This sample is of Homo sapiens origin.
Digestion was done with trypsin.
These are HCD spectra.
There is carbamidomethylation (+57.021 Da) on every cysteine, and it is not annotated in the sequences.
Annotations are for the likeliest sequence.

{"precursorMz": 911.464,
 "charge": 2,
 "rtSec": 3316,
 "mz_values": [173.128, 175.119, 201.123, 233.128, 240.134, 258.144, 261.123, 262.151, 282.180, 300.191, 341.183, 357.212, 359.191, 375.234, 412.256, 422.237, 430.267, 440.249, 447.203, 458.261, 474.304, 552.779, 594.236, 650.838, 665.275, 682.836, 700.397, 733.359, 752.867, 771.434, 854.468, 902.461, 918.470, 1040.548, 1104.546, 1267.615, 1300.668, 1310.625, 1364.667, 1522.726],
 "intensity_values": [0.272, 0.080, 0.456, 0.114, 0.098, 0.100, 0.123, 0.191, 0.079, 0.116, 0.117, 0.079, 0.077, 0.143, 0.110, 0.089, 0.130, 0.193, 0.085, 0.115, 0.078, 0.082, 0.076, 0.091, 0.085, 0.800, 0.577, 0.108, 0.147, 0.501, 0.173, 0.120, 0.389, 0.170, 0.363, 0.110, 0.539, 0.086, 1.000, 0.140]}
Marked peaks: y11 = 1364.667, y11(2+) = 682.836, y6 = 700.397, y11-CH4SO = 1300.668, y7 = 771.434, b2 = 201.123, y8 = 918.470, y9 = 1104.546, a2 = 173.128, b5-H2O = 440.249, y2 = 262.151, y8-CH4SO = 854.468, y9-CH4SO = 1040.548, y13-H2O(2+) = 752.867, y3 = 375.234, y13 = 1522.726, a5 = 430.267, internal-PY = 261.123, precursor-H2O(2+) = 902.461, b3 = 300.191, b5 = 458.261, internal-PY-CO = 233.128, y10 = 1267.615, y12(2+) = 733.359, internal-VGT = 258.144, internal-VGT-H2O = 240.134, y11-CH4SO(2+) = 650.838, internal-PYW = 447.203, internal-PYWM(+15.99)A = 665.275, y9(2+) = 552.779, y1 = 175.119, b3-H2O = 282.180, b4 = 357.212, y4 = 474.304, internal-PYWM(+15.99) = 594.236
Top hit: SLVGTPYWM(+15.99)APEVISR, 99%
PTMs: oxidation on M9
Chemical formula: C83H128N20O24S
Measured neutral mass: 1820.913 Da